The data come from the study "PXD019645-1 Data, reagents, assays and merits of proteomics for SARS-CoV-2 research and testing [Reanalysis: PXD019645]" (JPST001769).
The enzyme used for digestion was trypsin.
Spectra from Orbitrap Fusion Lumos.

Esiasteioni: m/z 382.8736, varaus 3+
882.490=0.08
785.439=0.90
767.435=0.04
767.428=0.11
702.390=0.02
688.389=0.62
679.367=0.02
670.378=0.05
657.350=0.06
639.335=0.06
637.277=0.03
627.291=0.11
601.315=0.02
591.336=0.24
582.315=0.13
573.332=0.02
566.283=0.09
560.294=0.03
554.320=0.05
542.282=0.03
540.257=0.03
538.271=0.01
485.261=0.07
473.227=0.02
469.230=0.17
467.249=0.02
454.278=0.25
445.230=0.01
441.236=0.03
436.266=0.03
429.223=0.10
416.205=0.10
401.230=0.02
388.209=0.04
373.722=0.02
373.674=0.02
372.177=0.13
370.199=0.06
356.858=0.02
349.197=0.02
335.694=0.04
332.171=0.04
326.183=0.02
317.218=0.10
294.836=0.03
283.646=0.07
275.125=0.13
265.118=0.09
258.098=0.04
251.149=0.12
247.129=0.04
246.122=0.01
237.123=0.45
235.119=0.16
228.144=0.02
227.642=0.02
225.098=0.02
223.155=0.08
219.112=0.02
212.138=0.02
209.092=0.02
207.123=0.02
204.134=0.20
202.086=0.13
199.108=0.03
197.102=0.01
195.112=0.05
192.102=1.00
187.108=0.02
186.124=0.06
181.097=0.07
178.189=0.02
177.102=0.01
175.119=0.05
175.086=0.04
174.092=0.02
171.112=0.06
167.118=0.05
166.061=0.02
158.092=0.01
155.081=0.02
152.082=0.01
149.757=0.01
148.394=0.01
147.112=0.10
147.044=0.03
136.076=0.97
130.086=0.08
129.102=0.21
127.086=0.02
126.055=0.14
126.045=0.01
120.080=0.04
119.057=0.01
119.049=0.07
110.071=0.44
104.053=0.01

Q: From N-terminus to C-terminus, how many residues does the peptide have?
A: It contains 10 residues.

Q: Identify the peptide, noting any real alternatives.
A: YTPPPHHIGK, 99%

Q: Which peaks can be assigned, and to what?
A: 110.071 [imm(H)], 129.102 [y1-H2O], 130.086 [y1-NH3], 136.076 [imm(Y)], 147.112 [y1], 167.118 [internal-PP-CO], 171.112 [internal-IG], 181.097 [internal-TP-H2O], 186.124 [y2-H2O], 187.108 [y2-NH3], 195.112 [internal-PP], 199.108 [internal-TP], 204.134 [y2], 207.123 [internal-PH-CO], 223.155 [internal-HI-CO], 227.642 [y4++], 235.119 [internal-PH], 237.123 [a2], 247.129 [internal-HH-CO], 251.149 [internal-HI], 265.118 [b2], 275.125 [internal-HH], 294.836 [y8+++], 317.218 [y3], 332.171 [internal-PPH], 372.177 [internal-PHH], 388.209 [internal-HHI], 429.223 [internal-PPPH], 436.266 [y4-H2O], 445.230 [internal-HHIG], 454.278 [y4], 469.230 [internal-PPHH], 485.261 [internal-PHHI], 538.271 [b5-H2O], 542.282 [internal-PHHIG], 566.283 [internal-PPPHH], 582.315 [internal-PPHHI], 591.336 [y5], 639.335 [internal-PPHHIG], 679.367 [internal-PPPHHI], 688.389 [y6], 785.439 [y7], 882.490 [y8]